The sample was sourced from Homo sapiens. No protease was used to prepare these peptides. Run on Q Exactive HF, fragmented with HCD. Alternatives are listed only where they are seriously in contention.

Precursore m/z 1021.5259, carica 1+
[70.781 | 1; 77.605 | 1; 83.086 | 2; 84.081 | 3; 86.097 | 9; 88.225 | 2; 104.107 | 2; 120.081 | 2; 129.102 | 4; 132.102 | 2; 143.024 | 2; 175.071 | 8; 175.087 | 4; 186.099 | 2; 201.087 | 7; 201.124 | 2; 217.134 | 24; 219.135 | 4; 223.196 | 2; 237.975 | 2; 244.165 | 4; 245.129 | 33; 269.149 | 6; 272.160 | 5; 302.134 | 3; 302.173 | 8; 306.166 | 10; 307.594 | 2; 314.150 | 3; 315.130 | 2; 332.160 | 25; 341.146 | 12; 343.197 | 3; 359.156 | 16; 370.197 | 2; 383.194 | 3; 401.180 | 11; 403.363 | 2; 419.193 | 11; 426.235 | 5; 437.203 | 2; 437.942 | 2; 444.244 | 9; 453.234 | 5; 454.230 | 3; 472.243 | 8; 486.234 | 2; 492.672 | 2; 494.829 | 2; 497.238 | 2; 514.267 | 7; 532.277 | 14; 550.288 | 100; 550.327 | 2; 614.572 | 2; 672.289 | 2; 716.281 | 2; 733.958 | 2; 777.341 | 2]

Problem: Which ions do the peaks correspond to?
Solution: {"y1 +L": 132.10, "y2 +S": 219.14, "y3 +S": 306.17, "y4 +F": 453.23, "y5 +P": 550.29, "b2 +AE": 201.09, "b3 +T": 302.13, "b4 +G": 359.16, "b5 +I": 472.24, "y2-18": 201.12, "y5-18": 532.28, "b5-18": 454.23, "a5": 444.24, "internal-SS": 175.07, "internal-PF-28": 217.13, "internal-PF": 245.13, "internal-TGI": 272.16, "internal-PFS-18": 314.15, "internal-PFS": 332.16, "internal-PFSS": 419.19, "imm. L/I": 86.10, "imm. F": 120.08}

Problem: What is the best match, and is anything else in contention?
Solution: {"AETGIPFSSL": "99%"}

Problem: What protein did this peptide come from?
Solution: T-box transcription factor TBX3 (TBX3, O15119), residues 72 to 81.

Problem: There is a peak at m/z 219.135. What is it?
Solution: The identity of the m/z 219.135 peak is y2: the last 2 residues (SL), charge 1+.